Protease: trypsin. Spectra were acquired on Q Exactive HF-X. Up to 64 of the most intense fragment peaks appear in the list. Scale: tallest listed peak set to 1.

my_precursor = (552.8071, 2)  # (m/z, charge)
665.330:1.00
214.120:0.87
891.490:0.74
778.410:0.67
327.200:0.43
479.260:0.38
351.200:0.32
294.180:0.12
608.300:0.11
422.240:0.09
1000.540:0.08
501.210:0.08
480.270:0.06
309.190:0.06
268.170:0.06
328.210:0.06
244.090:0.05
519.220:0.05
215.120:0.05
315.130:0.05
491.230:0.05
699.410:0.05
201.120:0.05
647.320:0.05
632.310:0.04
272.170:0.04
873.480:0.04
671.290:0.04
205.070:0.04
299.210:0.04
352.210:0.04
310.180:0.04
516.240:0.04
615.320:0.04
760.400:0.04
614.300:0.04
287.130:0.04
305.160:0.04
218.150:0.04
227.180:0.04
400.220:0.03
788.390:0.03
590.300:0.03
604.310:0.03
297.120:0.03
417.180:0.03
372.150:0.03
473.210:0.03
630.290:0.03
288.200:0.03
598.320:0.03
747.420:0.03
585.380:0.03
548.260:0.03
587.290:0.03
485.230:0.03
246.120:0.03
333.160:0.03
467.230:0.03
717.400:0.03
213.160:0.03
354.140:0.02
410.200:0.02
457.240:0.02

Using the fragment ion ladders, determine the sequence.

Converting the precursor at m/z 552.8071 (2+) to neutral mass gives 1103.600 Da.

Here is the y series, read from the C-terminus and starting from water plus a proton (19.018):
y2 294.180: +275.162 = a gap consistent with F + K
y3 351.200: +57.020 = G
y4 422.240: +71.040 = A
y5 479.260: +57.020 = G
y6 608.300: +129.040 = E
y7 665.330: +57.030 = G
y8 778.410: +113.080 = L/I
y9 891.490: +113.080 = L/I
Subtract the last y ion from the whole peptide (MH+): 213.12 = a gap consistent with G + R, or N + V

b fragments, read from the N-terminus, starting with one proton (1.007):
b2 214.120: +213.113 = a gap consistent with G + R, or N + V
b3 327.200: +113.080 = L/I

Partial sequence: {213.113}LLGEGAG{275.162}. L = Leu or Ile.

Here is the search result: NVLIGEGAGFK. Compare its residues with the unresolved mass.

213.113 Da is NV, whose residues add up to 213.111.
275.162 Da is FK, whose residues add up to 275.163.
Total: 1103.598 Da calculated, 1103.600 Da from the precursor.

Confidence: 0.99
Peak identities: y7+ = 665.330 | b2+ = 214.120 | y9+ = 891.490 | y8+ = 778.410 | b3+ = 327.200 | y5+ = 479.260 | y3+ = 351.200 | y2+ = 294.180 | y6+ = 608.300 | y4+ = 422.240 | b3-H2O+ = 309.190 | internal GEG = 244.090 | internal GEGA = 315.130 | y7-H2O+ = 647.320 | y9-H2O+ = 873.480 | a3+ = 299.210 | b3-NH3+ = 310.180 | y8-H2O+ = 760.400 | y6-H2O+ = 590.300 | y7++ = 333.160 | internal VL = 213.160